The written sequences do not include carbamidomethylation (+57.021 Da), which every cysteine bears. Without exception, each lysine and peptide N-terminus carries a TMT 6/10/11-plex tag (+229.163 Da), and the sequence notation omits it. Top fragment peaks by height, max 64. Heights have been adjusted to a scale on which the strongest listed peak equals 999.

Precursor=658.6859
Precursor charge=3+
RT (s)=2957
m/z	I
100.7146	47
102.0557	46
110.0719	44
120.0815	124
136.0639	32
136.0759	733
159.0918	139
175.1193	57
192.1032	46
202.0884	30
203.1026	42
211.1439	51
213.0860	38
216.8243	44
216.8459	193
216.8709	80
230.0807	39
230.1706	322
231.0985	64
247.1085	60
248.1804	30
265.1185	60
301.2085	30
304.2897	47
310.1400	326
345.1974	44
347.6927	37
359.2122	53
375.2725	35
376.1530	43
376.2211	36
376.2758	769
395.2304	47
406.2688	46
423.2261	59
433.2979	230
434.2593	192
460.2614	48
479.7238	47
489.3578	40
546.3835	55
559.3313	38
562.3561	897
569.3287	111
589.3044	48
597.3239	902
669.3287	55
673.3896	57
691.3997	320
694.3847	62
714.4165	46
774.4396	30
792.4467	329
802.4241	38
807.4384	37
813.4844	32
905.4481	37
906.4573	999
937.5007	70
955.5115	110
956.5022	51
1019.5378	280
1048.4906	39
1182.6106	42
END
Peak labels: 102.0557 -> imm. E, 120.0815 -> imm. F, 136.0759 -> imm. Y, 159.0918 -> imm. W, 203.1026 -> int. TE-CO, 213.0860 -> int. PD, 230.1706 -> tag ion, 231.0985 -> int. TE, 247.1085 -> int. YT-H2O, 265.1185 -> int. YT, 310.1400 -> int. PPD, 376.2758 -> y1, 406.2688 -> a2, 423.2261 -> int. PPDI, 434.2593 -> b2, 562.3561 -> y2, 569.3287 -> a3, 597.3239 -> b3, 673.3896 -> y3-H2O, 691.3997 -> y3, 774.4396 -> y4-H2O, 792.4467 -> y4, 906.4573 -> b6, 937.5007 -> y5-H2O, 955.5115 -> y5, 1019.5378 -> b7, 1182.6106 -> b8
What it could be:
1. GFYPPDIYTEWK (99%)
Molecular formula: C91[13C]8H138N16[15N]2O24 | Calculated mass: 1973.0340 Da | Mass error: +0.9 ppm | Bonds covered: 8 of 11 | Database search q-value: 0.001 | Neutral mass: 1973.036 Da

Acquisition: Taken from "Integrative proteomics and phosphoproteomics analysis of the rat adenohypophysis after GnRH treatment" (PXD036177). Source species: Rattus norvegicus. Recorded for this sample: material: adenohypophysis; multiplexed conditions: negative control and GnRH (gonadorelin) treated. Digestion was done with trypsin. Run on Q Exactive HF, fragmented with HCD.